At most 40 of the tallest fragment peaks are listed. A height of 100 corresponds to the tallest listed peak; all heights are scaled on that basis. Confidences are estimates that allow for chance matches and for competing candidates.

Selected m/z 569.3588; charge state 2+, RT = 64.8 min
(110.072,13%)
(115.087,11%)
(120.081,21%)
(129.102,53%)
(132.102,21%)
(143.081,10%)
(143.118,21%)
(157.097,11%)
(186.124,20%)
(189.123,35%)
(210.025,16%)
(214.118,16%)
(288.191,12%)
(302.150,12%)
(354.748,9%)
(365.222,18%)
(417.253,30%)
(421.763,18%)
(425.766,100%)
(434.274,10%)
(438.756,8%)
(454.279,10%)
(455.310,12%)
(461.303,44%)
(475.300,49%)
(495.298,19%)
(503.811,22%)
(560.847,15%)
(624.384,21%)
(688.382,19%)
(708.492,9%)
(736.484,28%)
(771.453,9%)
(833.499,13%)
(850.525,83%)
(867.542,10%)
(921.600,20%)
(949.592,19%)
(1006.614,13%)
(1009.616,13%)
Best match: KGIRPAINVGL (confidence 99%)
Modifications: none
Molecular formula: C51H92N16O13
Precursor error: +0.1 ppm
Share of listed intensity explained: 69%
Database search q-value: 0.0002
Species: Homo sapiens
Annotated peaks:
| m/z | ion |
|---|---|
| 425.766 | b_8^2 |
| 850.525 | b_8 |
| 129.102 | internal VG-CO |
| 475.300 | b_9^2 |
| 189.123 | y_2 |
| 417.253 | b_8-NH3^2 |
| 736.484 | b_7 |
| 503.811 | b_10^2 |
| 132.102 | y_1 |
| 186.124 | b_2 |
| 921.600 | a_9 |
| 949.592 | b_9 |
| 495.298 | b_10-NH3^2 |
| 214.118 | internal NV |
| 560.847 | precursor-NH3^2 |
| 1006.614 | b_10 |
| 833.499 | b_8-NH3 |
| 1009.616 | y_10 |
| 455.310 | b_4 |
| 288.191 | y_3 |
| 157.097 | internal VG |
| 708.492 | a_7 |

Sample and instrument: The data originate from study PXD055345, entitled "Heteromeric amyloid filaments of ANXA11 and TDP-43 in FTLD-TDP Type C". The biological material was derived from Homo sapiens. Sample conditions: material: prefrontal cortex, sarkosyl-insoluble filament extract; clinical group: FTLD-TDP type C; extract: sarkosyl-insoluble, chymotrypsin digest; fraction: 3. Peptides were produced with chymotrypsin as the protease. The spectra come from Q Exactive Plus, and fragmentation was by HCD.